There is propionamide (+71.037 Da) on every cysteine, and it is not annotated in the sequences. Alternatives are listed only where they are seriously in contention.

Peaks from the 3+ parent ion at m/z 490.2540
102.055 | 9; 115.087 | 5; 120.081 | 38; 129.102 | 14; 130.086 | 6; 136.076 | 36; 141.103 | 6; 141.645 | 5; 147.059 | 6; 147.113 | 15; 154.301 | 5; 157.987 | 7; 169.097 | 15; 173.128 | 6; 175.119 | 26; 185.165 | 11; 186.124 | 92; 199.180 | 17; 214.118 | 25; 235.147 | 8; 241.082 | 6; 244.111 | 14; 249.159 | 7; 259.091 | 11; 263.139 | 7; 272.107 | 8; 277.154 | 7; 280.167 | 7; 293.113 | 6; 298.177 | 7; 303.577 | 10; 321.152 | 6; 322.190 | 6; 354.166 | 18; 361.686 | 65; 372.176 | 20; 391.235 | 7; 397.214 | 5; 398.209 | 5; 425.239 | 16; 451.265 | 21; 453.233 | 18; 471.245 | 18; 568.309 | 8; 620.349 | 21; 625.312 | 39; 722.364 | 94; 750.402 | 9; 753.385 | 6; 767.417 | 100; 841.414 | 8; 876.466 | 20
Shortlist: {"EELVYLPCIYR": "99%"}
Elemental formula: C68H105N15O19S; Monoisotopic mass: 1467.7432 Da; Precursor mass error: -2.1 ppm; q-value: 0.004
Fragment annotation:
- a1, 102.055
- imm(Y), 136.076
- y1, 175.119
- b2-18, 241.082
- internal-PC-28, 244.111
- internal-YL-28, 249.159
- b2, 259.091
- internal-VY, 263.139
- internal-PC, 272.107
- internal-YL, 277.154
- y2-17, 321.152
- b3-18, 354.166
- y5^2, 361.686
- b3, 372.176
- y3, 451.265
- b4-18, 453.233
- b4, 471.245
- y4, 625.312
- y5, 722.364

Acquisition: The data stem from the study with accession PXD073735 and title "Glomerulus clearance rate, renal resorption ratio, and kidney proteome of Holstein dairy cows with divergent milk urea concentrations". The sample material stems from Bos taurus. Sample details: strain: German Holstein; material: kidney cortex and medulla; medium: total mixed ration, 15% crude protein. The digest was prepared with trypsin. What were the spectra measured on? Q Exactive HF.